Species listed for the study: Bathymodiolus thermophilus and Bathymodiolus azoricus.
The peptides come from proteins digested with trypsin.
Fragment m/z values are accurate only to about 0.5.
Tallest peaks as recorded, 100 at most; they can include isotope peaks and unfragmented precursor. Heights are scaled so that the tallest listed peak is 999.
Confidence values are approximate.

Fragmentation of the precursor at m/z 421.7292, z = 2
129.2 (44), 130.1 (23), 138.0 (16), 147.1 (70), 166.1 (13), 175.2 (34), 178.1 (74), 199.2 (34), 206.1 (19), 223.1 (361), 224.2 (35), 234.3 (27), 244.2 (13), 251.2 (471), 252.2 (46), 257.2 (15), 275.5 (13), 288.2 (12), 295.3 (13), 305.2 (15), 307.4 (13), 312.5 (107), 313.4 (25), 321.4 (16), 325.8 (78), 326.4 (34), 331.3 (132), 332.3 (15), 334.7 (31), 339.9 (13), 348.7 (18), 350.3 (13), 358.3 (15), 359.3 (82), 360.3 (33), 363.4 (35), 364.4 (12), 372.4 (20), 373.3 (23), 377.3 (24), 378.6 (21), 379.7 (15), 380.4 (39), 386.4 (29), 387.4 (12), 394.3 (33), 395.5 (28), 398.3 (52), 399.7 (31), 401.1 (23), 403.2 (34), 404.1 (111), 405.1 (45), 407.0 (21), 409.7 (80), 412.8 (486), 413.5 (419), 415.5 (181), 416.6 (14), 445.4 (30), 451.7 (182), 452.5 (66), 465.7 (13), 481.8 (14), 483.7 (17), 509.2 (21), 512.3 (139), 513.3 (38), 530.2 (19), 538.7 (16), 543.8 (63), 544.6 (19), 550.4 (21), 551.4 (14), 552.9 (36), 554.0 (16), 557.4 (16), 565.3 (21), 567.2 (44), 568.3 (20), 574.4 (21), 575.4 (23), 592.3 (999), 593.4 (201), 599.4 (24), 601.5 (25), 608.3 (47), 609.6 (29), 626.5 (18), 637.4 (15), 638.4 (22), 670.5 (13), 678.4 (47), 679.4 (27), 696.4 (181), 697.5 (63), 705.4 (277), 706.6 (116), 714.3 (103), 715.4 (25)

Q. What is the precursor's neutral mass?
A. M = (m/z − 1.00728) × 2 = 841.444 Da.

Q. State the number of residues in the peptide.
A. 7 amino acid residues.

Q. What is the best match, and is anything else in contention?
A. HIFNPSK
Match confidence: confident

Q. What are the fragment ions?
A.
- 147.1: y_1
- 331.3: y_3
- 592.3: y_5
- 705.4: y_6
- 251.2: b_2
- 398.3: b_3
- 512.3: b_4
- 696.4: b_6
- 574.4: y_5-H2O
- 678.4: b_6-H2O
- 223.1: a_2
- 412.8: precursor-H2O++
- 513.3: b_4 isotope
- 593.4: y_5 isotope
- 697.5: b_6 isotope
- 706.6: y_6 isotope

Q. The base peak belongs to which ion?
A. The identity of the m/z 592.3 peak is y_5: the last 5 residues (FNPSK), charge 1+.

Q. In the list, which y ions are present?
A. y1, y3, y5 and y6.

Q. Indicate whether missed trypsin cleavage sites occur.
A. No site was missed.

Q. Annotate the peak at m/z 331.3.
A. The peak at m/z 331.3 is y_3: the last 3 residues (PSK), charge 1+.